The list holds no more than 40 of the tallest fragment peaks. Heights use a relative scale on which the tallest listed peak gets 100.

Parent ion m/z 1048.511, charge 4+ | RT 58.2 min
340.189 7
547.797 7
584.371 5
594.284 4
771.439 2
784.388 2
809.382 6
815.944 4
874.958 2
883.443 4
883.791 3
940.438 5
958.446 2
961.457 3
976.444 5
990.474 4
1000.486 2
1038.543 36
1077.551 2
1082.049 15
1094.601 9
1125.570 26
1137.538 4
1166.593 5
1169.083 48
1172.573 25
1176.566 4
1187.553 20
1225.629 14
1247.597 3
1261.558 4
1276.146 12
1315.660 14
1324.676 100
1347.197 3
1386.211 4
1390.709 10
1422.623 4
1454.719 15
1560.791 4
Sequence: SSS(+79.97)PTSSLTQPIEM(+15.99)PTLSSSPTEERPTVGPGQQDNPLLK at M+1 [weak] or SSSPTSS(+79.97)LTQPIEM(+15.99)PTLSSSPTEERPTVGPGQQDNPLLK at M+1 [very weak] or SSSPTS(+79.97)SLTQPIEM(+15.99)PTLSSSPTEERPTVGPGQQDNPLLK at M+1 [very weak] or SS(+79.97)SPTSSLTQPIEM(+15.99)PTLSSSPTEERPTVGPGQQDNPLLK at M+1 [very weak]
Peaks accounted for (first sequence): 584.371 y5+, 874.958 y16++, 1038.543 y19++, 1082.049 y20++, 1125.570 y21++, 1169.083 y22++, 1225.629 y23++, 1276.146 y24++, 1324.676 y25++, 883.443 y25+++, 1315.660 y25-H2O++, 958.446 b10-H3PO4+

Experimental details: The sample derives from Homo sapiens. Sample details: strain: P31/FUJ; material: acute myeloid leukaemia cell line cells; health: acute myeloid leukaemia; treatment: cytarabine; dose: 2 µM; time: 24 h; extract: phosphopeptide enrichment (TiO2). Proteins were cut into peptides with trypsin. Mass spectrometer: Q Exactive.